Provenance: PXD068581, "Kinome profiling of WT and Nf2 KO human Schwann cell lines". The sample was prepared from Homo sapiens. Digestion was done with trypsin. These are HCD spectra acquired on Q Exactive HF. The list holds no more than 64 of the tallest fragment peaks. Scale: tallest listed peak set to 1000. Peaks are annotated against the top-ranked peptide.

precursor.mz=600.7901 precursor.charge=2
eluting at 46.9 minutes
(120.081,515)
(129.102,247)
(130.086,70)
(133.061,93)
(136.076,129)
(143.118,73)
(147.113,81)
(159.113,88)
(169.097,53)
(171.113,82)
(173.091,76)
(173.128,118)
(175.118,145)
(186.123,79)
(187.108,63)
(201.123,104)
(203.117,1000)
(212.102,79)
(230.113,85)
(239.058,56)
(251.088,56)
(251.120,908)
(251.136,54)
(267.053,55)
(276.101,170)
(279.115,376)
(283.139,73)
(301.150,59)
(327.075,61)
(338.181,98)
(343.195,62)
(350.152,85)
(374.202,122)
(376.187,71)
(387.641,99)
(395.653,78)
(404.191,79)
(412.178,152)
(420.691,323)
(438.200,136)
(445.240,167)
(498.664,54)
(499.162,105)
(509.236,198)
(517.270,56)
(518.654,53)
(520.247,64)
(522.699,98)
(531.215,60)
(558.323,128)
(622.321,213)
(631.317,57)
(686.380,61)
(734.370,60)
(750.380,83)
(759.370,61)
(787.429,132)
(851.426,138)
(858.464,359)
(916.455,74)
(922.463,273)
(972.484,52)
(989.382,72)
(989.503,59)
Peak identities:
147.11  y1 +K
438.20  y4 +SGM[Oxidation]
509.24  y5 +A
622.32  y6 +I
750.38  y7 +Q
851.43  y8 +T
922.46  y9 +A
279.12  b2 +FM
350.15  b3 +A
129.10  y1-H2O
130.09  y1-NH3
374.20  y4-CH4SO
445.24  y5-CH4SO
558.32  y6-CH4SO
686.38  y7-CH4SO
787.43  y8-CH4SO
858.46  y9-CH4SO
989.50  y10-CH4SO
251.12  a2
283.14  int. ATQ-H2O
301.15  int. ATQ
343.20  int. TQI
120.08  F immonium
Best hit: FMATQIASGM[Oxidation]K (99%)
Modified residues: oxidation on M10 | Theoretical neutral mass: 1199.5679 Da | Intensity explained: 50% | Bonds covered: 7 of 10 | Source protein: Discoidin domain-containing receptor 2 (DDR2, Q16832) | Residues: 689-699 | Species: Homo sapiens | Neutral mass: 1199.566 Da